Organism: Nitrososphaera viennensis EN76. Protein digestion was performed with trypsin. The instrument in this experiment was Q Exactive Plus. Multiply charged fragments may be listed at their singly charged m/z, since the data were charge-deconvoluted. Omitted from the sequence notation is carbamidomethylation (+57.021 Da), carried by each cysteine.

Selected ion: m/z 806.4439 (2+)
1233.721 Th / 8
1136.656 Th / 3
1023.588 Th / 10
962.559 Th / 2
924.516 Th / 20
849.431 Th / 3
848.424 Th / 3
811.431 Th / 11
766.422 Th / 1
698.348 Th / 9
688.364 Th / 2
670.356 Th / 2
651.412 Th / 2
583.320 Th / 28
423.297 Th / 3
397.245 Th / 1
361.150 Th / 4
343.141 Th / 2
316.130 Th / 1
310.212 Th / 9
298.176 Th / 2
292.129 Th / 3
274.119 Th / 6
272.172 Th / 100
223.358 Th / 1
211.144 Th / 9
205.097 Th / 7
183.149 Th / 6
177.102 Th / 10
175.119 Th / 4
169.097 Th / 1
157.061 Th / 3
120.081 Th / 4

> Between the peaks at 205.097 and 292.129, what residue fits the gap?
The spacing comes out at 87.032. That corresponds to serine (S), residue mass 87.032.

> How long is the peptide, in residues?
Residues: 15.

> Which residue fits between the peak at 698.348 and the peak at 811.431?
They sit 113.083 apart, and that matches leucine or isoleucine (L/I) (residue mass 113.084).

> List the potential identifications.
GFSSPLVIIDPVDPR
Confidence: high
Other possibilities: none

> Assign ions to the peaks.
* 120.081 = imm(F)
* 175.119 = y1
* 177.102 = a2
* 183.149 = internal-PL-CO
* 205.097 = b2
* 211.144 = internal-PL
* 272.172 = y2
* 274.119 = b3-H2O
* 292.129 = b3
* 298.176 = internal-SPL
* 310.212 = internal-PLV
* 361.150 = b4-H2O
* 397.245 = internal-SPLV
* 423.297 = internal-PLVI
* 583.320 = y5
* 651.412 = internal-PLVIID
* 670.356 = b7-H2O
* 688.364 = b7
* 698.348 = y6
* 811.431 = y7
* 924.516 = y8
* 1023.588 = y9
* 1233.721 = y11

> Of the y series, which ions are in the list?
y1, y2, y5, y6, y7, y8, y9 and y11.

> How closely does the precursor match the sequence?
The theoretical m/z is 806.4407, which gives an error of +4.0 ppm.

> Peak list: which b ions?
b2, b3 and b7.